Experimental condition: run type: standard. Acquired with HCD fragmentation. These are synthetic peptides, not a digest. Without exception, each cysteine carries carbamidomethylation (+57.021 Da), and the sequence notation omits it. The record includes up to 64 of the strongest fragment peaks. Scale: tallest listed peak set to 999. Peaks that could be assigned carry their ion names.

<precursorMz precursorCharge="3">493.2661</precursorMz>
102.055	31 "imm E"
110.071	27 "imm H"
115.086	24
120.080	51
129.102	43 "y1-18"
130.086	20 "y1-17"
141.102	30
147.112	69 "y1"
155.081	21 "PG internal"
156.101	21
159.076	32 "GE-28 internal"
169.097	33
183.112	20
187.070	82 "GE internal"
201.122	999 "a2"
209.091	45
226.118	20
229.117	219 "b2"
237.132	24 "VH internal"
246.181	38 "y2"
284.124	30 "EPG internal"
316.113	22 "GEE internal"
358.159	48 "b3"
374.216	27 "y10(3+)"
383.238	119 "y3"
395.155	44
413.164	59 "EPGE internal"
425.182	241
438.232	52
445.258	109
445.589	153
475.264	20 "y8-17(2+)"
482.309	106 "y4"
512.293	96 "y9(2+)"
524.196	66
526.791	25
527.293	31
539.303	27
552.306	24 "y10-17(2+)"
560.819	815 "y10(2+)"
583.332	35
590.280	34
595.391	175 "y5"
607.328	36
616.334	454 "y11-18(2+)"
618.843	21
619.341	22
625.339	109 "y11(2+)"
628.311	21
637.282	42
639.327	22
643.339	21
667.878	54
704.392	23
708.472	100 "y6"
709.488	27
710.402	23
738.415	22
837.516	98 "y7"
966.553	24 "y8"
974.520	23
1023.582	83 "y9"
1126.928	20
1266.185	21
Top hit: DIEPGEELLVHVK (confident, 99%)
Modifications: none
Monoisotopic mass: 1476.7824 Da
Mass error: -4.0 ppm
Backbone bonds with an ion: 11 of 12
Observed mass: 1476.776 Da
Order taken from the database: D1-I2